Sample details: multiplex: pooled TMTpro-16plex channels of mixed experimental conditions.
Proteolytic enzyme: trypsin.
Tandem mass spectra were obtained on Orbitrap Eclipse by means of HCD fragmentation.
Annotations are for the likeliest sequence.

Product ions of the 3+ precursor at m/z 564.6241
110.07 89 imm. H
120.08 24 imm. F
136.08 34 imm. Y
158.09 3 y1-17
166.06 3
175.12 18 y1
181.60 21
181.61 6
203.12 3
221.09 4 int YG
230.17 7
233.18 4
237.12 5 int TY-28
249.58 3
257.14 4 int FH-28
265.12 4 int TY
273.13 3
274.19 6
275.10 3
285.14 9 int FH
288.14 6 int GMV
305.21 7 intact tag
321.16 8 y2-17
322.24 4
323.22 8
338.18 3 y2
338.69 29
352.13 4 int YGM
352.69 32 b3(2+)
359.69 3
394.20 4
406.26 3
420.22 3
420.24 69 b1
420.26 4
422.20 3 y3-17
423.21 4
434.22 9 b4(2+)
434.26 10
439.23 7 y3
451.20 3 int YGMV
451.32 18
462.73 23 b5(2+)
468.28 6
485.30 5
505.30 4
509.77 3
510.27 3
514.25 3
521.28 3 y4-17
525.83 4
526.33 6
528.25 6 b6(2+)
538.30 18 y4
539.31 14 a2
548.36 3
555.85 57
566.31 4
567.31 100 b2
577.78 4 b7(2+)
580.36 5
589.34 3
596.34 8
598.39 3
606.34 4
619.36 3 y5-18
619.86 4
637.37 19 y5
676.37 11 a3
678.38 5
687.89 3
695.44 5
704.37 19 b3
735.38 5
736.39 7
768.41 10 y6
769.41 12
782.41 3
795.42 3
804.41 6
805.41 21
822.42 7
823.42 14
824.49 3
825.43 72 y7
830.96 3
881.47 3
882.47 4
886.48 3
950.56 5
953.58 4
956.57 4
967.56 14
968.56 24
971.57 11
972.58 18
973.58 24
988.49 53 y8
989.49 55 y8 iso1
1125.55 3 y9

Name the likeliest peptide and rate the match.
[+304.2071]-DFHYGMVVTYR
Assignment confidence: 0.99

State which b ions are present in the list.
b1, b2, b3, b4, b5, b6 and b7.

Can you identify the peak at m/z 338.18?
The annotation at m/z 338.18 is y2, which stands for the last 2 residues (YR), charge 1+.

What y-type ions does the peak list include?
y1, y2, y3, y4, y5, y6, y7, y8 and y9.